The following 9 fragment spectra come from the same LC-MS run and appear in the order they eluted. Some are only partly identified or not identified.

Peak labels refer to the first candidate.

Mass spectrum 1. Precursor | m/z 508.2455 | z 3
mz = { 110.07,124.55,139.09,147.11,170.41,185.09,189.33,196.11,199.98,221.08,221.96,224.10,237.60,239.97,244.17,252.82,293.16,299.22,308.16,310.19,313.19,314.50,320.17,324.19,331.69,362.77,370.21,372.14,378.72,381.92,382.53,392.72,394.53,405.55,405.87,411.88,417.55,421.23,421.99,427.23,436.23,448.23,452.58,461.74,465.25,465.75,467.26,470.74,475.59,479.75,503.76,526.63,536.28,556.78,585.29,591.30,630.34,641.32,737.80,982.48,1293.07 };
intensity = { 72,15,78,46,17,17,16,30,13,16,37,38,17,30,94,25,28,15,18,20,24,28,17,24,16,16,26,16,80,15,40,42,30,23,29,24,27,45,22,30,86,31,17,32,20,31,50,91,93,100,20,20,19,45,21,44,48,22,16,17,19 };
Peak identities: no assignments
Top hit: no confident match
Measured neutral mass: 1521.715 Da

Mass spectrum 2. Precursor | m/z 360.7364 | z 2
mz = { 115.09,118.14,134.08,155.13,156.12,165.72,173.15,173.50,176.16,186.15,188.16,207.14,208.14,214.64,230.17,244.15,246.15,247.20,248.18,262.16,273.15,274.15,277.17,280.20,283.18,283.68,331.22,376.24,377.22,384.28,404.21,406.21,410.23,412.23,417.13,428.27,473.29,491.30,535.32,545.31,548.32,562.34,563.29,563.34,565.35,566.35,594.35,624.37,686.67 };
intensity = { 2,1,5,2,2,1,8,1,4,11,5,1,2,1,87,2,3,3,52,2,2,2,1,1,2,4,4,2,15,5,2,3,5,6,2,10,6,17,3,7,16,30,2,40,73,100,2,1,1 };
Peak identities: no assignments
Top hit: unknown
Measured neutral mass: 719.458 Da

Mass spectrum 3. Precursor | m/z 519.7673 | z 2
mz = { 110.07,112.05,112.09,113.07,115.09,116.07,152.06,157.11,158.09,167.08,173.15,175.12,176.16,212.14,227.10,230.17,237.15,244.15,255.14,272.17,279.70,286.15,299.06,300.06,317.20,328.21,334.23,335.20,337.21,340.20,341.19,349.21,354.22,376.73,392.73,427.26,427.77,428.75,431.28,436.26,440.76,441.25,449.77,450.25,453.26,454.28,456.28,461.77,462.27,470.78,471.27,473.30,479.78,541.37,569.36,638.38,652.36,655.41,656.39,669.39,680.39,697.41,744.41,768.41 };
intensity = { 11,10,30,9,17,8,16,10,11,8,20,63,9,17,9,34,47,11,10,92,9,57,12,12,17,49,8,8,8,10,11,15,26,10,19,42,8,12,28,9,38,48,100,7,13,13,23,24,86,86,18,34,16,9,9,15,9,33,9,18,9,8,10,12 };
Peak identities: no assignments
Top hit: no reliable match
Measured neutral mass: 1037.520 Da

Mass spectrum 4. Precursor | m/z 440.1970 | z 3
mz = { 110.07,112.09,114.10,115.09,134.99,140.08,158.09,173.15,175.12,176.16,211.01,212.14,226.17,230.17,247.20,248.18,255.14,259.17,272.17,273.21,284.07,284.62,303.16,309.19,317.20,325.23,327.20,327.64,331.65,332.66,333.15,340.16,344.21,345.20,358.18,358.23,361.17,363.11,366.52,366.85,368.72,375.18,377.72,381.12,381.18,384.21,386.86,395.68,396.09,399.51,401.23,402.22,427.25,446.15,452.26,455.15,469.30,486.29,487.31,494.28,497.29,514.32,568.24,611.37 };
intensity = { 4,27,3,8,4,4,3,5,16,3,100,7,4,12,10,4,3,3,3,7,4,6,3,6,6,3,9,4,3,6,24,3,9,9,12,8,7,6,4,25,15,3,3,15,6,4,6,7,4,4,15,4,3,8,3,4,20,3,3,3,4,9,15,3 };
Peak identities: no assignments
Top hit: unassigned
Measured neutral mass: 1317.569 Da

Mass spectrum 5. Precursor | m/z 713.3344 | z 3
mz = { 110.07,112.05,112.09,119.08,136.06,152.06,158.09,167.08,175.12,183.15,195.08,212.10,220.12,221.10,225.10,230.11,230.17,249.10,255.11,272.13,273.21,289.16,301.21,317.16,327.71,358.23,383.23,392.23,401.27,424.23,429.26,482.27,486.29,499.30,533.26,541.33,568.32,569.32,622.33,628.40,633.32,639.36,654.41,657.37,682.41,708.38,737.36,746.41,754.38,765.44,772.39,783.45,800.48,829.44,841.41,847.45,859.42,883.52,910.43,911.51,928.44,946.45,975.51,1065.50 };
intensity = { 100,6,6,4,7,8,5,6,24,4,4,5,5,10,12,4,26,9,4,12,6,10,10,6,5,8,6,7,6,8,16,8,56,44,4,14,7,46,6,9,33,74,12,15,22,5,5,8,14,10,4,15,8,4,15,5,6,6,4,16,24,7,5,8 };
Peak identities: no assignments
Top hit: no peptide assigned
Measured neutral mass: 2136.981 Da

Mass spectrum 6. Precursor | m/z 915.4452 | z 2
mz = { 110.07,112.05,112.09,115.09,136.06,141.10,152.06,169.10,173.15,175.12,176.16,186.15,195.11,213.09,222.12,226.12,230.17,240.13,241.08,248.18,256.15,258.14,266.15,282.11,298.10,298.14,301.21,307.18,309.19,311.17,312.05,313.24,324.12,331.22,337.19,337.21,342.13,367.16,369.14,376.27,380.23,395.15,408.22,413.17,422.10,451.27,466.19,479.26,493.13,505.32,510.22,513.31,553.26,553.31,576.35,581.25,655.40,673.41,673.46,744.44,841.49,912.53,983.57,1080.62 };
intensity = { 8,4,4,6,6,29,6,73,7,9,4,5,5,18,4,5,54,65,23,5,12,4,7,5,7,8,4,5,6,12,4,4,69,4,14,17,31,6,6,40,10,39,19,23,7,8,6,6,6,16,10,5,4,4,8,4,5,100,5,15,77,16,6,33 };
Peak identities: internal AP-CO 141.10, internal AP 169.10, whole tag 230.17, internal APA 240.13, b2-H3PO4 241.08, internal PAP 266.15, internal PAE 298.14, internal APAA 311.17, internal PAAP 337.19, b3-H3PO4 342.13, y1 376.27, internal PAAPA 408.22, b4-H3PO4 413.17, b3-H2O 422.10, internal PAAPAA 479.26, b4-H2O 493.13, y2 505.32, b5-H3PO4 510.22, y3 576.35, b6-H3PO4 581.25, y4-H2O 655.40, y4 673.41, y5 744.44, y6 841.49, y7 912.53, y8 983.57, y9 1080.62
Top hit: (ac)-S(ph)ETAPAAPAAPAPAEK(tmt) [0.90]; or (ac)-SET(ph)APAAPAAPAPAEK(tmt) [0.05]
PTMs: acetylation on the N-terminus, phosphorylation on S1 and a TMT 6/10/11-plex tag on K16 | Chemical formula: C74[13C]4H126N18[15N]O29P | Theoretical neutral mass: 1828.8811 Da | Protein's organism: Homo sapiens | Measured neutral mass: 1828.876 Da

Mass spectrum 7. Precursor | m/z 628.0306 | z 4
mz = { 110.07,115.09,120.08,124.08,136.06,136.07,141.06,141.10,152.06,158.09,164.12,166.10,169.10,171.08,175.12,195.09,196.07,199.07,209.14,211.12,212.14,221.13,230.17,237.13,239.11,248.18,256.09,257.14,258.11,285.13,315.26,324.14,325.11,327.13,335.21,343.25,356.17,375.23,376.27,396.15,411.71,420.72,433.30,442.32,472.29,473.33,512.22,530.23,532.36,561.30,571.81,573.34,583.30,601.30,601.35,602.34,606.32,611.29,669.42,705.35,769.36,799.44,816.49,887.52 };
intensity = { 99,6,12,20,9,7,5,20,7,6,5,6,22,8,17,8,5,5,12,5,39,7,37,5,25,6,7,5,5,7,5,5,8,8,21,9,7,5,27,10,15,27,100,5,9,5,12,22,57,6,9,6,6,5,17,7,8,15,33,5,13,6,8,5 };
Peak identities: no assignments
Top hit: no confident match
Measured neutral mass: 2508.093 Da

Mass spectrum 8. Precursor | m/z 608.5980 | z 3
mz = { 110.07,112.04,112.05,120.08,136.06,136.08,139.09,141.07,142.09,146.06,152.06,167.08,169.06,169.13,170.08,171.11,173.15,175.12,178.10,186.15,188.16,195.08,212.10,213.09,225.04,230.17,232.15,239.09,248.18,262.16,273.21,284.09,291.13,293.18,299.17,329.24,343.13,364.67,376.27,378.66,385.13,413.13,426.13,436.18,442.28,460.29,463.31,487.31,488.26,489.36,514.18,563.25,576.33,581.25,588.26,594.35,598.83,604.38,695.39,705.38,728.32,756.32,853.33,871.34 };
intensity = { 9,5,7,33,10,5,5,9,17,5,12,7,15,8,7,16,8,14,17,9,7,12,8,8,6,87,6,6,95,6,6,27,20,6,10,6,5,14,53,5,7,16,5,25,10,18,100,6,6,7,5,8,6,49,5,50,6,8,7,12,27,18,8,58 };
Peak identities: no assignments
Top hit: unknown
Measured neutral mass: 1822.772 Da

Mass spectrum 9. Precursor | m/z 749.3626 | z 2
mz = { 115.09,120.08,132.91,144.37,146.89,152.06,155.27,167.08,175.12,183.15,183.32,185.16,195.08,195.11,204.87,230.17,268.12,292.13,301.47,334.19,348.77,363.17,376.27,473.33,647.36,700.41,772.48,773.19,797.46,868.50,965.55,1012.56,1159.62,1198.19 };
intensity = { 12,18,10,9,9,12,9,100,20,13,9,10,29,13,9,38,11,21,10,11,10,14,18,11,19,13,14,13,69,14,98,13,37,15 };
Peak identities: no assignments
Top hit: unidentified
Measured neutral mass: 1496.711 Da

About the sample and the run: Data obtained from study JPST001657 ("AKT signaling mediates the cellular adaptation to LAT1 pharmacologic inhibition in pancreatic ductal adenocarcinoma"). The biological source of the sample is Homo sapiens. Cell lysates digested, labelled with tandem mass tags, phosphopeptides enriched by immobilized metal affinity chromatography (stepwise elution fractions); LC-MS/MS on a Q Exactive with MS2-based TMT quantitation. Enzyme: trypsin. Tandem mass spectra were obtained on Q Exactive.